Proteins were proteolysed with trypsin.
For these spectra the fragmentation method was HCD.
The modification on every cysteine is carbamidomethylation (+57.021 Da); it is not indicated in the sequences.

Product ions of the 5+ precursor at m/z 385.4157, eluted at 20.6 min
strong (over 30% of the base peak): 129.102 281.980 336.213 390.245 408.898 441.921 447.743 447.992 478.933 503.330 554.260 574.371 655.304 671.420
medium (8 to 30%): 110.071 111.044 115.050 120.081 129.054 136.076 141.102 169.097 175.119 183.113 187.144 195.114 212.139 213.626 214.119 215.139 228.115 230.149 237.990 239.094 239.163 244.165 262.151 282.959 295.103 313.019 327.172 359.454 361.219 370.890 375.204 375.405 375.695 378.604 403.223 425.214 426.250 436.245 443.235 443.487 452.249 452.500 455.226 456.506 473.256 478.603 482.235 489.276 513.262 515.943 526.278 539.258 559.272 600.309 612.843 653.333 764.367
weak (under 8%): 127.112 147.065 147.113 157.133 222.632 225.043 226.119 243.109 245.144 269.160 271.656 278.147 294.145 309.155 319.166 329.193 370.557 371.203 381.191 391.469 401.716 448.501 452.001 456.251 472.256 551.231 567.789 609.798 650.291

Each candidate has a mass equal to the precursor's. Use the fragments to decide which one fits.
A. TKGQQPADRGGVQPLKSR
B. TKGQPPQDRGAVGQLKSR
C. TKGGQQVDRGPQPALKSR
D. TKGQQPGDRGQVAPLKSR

C, that is, TKGGQQVDRGPQPALKSR. Per candidate, the matched b and y ions number 5 for A, 5 for B, 14 for C and 8 for D.

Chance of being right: 99%
Ions assigned:
175.119 → y1
212.139 → b2-H2O
228.115 → b5-NH3²⁺
230.149 → b2
243.109 → internal-GGQ
262.151 → y2
269.160 → b3-H2O
336.213 → y6²⁺
370.557 → y10³⁺
371.203 → internal-VDR
390.245 → y3
408.898 → y11³⁺
441.921 → y12³⁺
455.226 → b5-NH3
472.256 → b5
503.330 → y4
574.371 → y5
600.309 → b6
612.843 → y11²⁺
671.420 → y6